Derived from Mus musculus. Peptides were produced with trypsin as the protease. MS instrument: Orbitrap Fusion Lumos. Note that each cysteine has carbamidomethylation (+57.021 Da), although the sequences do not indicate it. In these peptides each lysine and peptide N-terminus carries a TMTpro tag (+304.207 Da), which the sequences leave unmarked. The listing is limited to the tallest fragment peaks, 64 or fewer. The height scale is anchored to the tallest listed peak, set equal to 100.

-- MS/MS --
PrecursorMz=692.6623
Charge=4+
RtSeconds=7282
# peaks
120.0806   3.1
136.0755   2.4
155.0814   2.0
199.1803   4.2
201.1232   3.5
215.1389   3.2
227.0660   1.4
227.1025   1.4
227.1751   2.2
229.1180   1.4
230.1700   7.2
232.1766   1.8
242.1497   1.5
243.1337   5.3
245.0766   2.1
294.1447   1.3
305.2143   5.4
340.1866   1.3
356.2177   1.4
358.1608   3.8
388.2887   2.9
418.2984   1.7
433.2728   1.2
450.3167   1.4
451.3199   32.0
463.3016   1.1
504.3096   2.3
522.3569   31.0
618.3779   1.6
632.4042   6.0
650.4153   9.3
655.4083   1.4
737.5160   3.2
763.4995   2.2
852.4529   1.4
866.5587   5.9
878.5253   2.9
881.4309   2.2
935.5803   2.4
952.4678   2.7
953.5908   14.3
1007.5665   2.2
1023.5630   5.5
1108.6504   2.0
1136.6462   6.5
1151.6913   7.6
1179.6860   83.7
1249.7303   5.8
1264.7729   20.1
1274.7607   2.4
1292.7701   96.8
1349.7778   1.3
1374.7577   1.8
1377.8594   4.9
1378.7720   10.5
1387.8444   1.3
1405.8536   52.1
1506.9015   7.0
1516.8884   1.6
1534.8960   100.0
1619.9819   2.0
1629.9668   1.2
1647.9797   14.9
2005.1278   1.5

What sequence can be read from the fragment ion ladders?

Precursor record: m/z 692.6623 | charge 4+ | neutral mass 2766.620 Da.

y fragments, read from the C-terminus, starting with one water and one proton (19.018):
y1 451.3199: +432.3021 = K(+304.21)
y2 522.3569: +71.0370 = A
y3 650.4153: +128.0584 = Q
y4 763.4995: +113.0842 = L/I
y5 878.5253: +115.0258 = D
y6 1007.5665: +129.0412 = E
From the final y ion to the whole peptide (MH+): 1760.06 = a gap, left open

The b ladder begins at 1.007 (a proton) and is read from the N-terminus:
b1 737.5160: +736.5087 = K(+304.21) with the terminal +304.21
b2 866.5587: +129.0427 = E
b3 953.5908: +87.0321 = S
b5 1179.6860: +226.0952 = tentatively E + P, order unknown
b6 1292.7701: +113.0841 = L/I
b7 1405.8536: +113.0835 = L/I
b8 1534.8960: +129.0424 = E
b9 1647.9797: +113.0837 = L/I
b(n) 2005.1278: +357.1481 = a gap, left open

The complement of y 1007.5665 lies 113.09 from b 1647.9797: L/I

What the steps support is KES{226.0952}LLELLEDLQAK; they leave the rest open. L is written for L/I.

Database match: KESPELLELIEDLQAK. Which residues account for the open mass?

226.0952 = PE (calculated 226.095)
The peptide's calculated mass is 2766.620 Da.

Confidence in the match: 0.99
Assigned peaks: b8 (1534.8960); b6 (1292.7701); b5 (1179.6860); b7 (1405.8536); y1 (451.3199); y2 (522.3569); a6 (1264.7729); b9 (1647.9797); b3 (953.5908); y3 (650.4153); a5 (1151.6913); a8 (1506.9015); y3-H2O (632.4042); b2 (866.5587); tag ion (305.2143); EL internal (243.1337); a7 (1377.8594); LL-CO internal (199.1803); IED internal (358.1608); DL-CO internal (201.1232); b1 (737.5160); EL-CO internal (215.1389); y5 (878.5253); b6-H2O (1274.7607); b3-H2O (935.5803); LL internal (227.1751); y6 (1007.5665); y4 (763.4995); ED internal (245.0766); a9 (1619.9819); b8-H2O (1516.8884); LQ internal (242.1497); b12 (2005.1278); DL internal (229.1180); ED-H2O internal (227.0660); ELL internal (356.2177); PE internal (227.1025); b7-H2O (1387.8444); PEL internal (340.1866); b9-H2O (1629.9668)